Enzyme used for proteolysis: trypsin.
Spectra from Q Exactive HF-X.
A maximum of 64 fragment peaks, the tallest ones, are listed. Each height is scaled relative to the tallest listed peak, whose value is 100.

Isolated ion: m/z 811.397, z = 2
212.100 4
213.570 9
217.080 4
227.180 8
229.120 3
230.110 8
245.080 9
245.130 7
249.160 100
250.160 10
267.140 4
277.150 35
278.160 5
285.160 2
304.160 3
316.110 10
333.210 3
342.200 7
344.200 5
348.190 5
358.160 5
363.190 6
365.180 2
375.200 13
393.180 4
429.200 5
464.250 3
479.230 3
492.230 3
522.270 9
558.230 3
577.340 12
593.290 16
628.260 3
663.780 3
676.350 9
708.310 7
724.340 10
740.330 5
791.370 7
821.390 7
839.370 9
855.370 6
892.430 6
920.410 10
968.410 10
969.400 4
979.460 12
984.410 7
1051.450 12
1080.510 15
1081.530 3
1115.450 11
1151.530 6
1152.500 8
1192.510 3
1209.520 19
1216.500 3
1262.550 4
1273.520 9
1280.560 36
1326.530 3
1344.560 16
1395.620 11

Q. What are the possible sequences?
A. LLDEATSALDTESEK, very strong

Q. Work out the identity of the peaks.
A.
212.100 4 unknown
213.570 9 unknown
217.080 4 unknown
227.180 8 unknown
229.120 3 unknown
230.110 8 unknown
245.080 9 unknown
245.130 7 unknown
249.160 100 unknown
250.160 10 unknown
267.140 4 unknown
277.150 35 unknown
278.160 5 unknown
285.160 2 unknown
304.160 3 unknown
316.110 10 unknown
333.210 3 unknown
342.200 7 b3
344.200 5 unknown
348.190 5 unknown
358.160 5 unknown
363.190 6 y3
365.180 2 unknown
375.200 13 unknown
393.180 4 unknown
429.200 5 unknown
464.250 3 unknown
479.230 3 unknown
492.230 3 y4
522.270 9 unknown
558.230 3 unknown
577.340 12 unknown
593.290 16 unknown
628.260 3 unknown
663.780 3 unknown
676.350 9 unknown
708.310 7 y6
724.340 10 unknown
740.330 5 unknown
791.370 7 unknown
821.390 7 y7
839.370 9 unknown
855.370 6 unknown
892.430 6 y8
920.410 10 unknown
968.410 10 unknown
969.400 4 unknown
979.460 12 y9
984.410 7 unknown
1051.450 12 unknown
1080.510 15 y10
1081.530 3 unknown
1115.450 11 unknown
1151.530 6 y11
1152.500 8 unknown
1192.510 3 unknown
1209.520 19 unknown
1216.500 3 unknown
1262.550 4 unknown
1273.520 9 unknown
1280.560 36 unknown
1326.530 3 unknown
1344.560 16 unknown
1395.620 11 y13